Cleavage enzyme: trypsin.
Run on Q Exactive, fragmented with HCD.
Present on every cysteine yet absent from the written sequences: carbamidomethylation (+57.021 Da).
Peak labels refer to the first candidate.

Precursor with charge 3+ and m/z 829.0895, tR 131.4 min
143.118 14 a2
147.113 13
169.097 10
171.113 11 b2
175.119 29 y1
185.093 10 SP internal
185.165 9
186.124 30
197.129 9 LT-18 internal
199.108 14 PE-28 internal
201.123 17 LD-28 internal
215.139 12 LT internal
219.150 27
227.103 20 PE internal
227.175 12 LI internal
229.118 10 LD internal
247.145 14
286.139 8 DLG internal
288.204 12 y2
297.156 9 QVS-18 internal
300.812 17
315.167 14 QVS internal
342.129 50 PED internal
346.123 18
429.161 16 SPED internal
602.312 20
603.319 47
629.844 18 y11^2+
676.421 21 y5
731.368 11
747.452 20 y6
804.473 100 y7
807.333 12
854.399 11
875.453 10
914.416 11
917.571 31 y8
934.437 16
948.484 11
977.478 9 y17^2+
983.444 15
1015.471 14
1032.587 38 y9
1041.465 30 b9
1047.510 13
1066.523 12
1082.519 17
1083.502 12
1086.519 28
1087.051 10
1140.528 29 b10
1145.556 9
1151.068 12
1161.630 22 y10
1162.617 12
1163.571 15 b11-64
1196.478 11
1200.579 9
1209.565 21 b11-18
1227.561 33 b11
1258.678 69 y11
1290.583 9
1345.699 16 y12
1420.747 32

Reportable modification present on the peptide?
Yes, this peptide carries oxidation on M4.

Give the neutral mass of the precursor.
Mass (neutral) 2484.247 Da, computed as (m/z − 1.00728) × 3.

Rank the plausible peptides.
GLTM[Oxidation]LDHEQVSPEDLGAQFLIR (prob. 90%)

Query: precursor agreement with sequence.
That is an error of +5.9 ppm, since the calculated m/z is 829.0846.